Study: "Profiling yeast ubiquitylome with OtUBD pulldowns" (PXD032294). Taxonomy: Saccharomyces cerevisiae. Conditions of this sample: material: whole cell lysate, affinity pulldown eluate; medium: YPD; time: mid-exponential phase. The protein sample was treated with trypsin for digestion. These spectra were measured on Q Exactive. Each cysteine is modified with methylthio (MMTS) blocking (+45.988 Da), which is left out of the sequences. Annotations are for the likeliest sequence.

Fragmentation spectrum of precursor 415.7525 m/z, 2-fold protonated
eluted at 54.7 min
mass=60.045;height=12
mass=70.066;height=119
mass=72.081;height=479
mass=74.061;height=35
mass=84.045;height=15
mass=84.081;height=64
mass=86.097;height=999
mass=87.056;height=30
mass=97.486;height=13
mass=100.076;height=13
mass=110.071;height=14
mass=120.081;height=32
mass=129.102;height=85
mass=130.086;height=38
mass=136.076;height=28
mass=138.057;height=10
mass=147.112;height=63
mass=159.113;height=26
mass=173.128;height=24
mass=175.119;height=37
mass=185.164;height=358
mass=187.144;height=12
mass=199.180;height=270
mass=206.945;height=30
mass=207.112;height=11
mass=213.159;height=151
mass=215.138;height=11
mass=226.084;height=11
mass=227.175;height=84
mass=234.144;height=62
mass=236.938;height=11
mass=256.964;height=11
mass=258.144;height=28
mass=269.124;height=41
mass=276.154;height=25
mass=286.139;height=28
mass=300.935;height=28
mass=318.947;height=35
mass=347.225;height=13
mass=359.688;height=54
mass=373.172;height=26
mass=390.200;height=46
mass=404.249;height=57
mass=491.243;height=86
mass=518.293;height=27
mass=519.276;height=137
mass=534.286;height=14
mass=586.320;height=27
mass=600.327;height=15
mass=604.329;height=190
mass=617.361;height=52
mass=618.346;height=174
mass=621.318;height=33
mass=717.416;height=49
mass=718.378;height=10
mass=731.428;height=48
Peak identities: 147.112 -> y1 +K, 276.154 -> y2 +E, 390.200 -> y3 +N, 491.243 -> y4 +T, 604.329 -> y5 +L, 717.416 -> y6 +L, 227.175 -> b2 +LL, 129.102 -> y1-H2O, 130.086 -> y1-NH3, 258.144 -> y2-H2O, 373.172 -> y3-NH3, 586.320 -> y5-H2O, 199.180 -> a2, 187.144 -> int(LT-CO), 215.138 -> int(LT), 74.061 -> imm(T), 84.045 -> imm(E-H2O), 84.081 -> imm(K-NH3), 86.097 -> imm(L/I), 87.056 -> imm(N)
Call: LLLTNEK, almost certain
Modified residues: none | Calculated mass: 829.4909 Da | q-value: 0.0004 | Organism: Saccharomyces cerevisiae | Order taken from the database: none